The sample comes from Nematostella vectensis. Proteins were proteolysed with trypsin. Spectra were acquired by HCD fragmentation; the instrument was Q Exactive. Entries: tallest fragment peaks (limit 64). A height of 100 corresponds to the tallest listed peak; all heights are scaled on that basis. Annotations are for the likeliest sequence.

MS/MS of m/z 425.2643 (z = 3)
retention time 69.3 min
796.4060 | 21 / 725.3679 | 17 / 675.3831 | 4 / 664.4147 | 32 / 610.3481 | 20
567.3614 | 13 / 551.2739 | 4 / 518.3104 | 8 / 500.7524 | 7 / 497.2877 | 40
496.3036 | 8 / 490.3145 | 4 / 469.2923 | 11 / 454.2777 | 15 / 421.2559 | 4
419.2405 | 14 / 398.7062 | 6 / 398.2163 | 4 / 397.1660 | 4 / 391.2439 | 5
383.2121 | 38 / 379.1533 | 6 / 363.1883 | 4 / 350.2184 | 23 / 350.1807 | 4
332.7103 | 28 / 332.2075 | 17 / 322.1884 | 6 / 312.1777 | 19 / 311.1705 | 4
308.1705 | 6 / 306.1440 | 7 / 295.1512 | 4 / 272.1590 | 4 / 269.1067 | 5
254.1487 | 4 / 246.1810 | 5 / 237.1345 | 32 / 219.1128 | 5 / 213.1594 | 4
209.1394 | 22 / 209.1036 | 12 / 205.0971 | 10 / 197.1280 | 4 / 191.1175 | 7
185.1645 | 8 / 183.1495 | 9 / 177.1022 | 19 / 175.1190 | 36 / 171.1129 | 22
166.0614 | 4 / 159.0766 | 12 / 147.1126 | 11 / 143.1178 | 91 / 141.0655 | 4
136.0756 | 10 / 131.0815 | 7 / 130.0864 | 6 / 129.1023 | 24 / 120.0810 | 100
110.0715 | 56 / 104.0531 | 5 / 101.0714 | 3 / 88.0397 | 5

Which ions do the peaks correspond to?
y1 +K: 147.1126
y2 +V: 246.1810
y4 +AH: 454.2777
y5 +L: 567.3614
y6 +P: 664.4147
y6++: 332.7103
b2 +HV: 237.1345
b3 +L: 350.2184
b4 +F: 497.2877
y1-H2O: 129.1023
y1-NH3: 130.0864
b3-H2O: 332.2075
a2: 209.1394
a4: 469.2923
internal VL-CO: 185.1645
internal AH: 209.1036
internal VL: 213.1594
internal AHV: 308.1705
internal LAH: 322.1884
internal PLAH: 419.2405
internal LAHV: 421.2559
internal PLAHV: 518.3104
Imm-H: 110.0715
Imm-F: 120.0810

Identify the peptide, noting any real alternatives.
1) HVLFIPLAHVK - confident, 99%

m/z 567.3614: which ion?
mz=567.3614; ion=y5; description=the last 5 residues (LAHVK), charge 1+

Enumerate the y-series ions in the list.
y1, y2, y4, y5 and y6.